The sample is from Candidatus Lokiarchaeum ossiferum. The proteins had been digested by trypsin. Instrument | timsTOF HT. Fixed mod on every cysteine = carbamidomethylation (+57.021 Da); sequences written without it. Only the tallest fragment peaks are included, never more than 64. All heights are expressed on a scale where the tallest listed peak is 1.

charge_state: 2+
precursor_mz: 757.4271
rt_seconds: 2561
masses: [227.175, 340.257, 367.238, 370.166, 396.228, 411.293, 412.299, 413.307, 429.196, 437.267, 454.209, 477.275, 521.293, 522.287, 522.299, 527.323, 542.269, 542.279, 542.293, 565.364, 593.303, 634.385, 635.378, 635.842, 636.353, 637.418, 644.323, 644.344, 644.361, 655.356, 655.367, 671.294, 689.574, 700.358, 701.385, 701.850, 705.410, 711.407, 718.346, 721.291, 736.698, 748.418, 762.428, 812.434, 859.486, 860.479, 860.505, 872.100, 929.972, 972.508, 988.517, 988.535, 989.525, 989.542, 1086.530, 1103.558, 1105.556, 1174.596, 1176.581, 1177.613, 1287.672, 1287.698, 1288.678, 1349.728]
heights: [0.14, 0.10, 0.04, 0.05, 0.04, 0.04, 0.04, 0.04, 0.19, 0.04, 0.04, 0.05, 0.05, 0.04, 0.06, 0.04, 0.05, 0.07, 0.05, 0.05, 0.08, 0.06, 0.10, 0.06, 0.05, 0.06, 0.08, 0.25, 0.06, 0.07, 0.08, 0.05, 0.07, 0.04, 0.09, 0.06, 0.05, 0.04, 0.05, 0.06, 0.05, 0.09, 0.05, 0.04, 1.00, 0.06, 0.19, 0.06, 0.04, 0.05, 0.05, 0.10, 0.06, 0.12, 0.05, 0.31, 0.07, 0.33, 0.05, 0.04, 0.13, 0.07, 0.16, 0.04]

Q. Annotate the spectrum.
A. [(227.18, "b2"), (340.26, "b3"), (411.29, "b4"), (429.20, "int IADE"), (521.29, "y5"), (634.39, "y6"), (635.84, "y13-NH3++"), (644.34, "y13++"), (655.37, "b6"), (705.41, "y7"), (748.42, "precursor-H2O++"), (762.43, "y8"), (859.49, "y9"), (988.54, "y10"), (989.54, "y10 isotope"), (1086.53, "y11-NH3"), (1103.56, "y11"), (1174.60, "y12"), (1287.67, "y13"), (1288.68, "y13 isotope"), (1349.73, "b14-H2O")]

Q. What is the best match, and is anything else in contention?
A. IIIADEPGALSTVSK [99%]

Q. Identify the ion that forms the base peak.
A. The annotation at m/z 859.486 is y9, which stands for the last 9 residues (PGALSTVSK), charge 1+.

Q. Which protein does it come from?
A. AbrB/MazE/SpoVT family DNA-binding domain-containing protein (NEF87_003652, A0ABY6HX04), residues 62 to 76.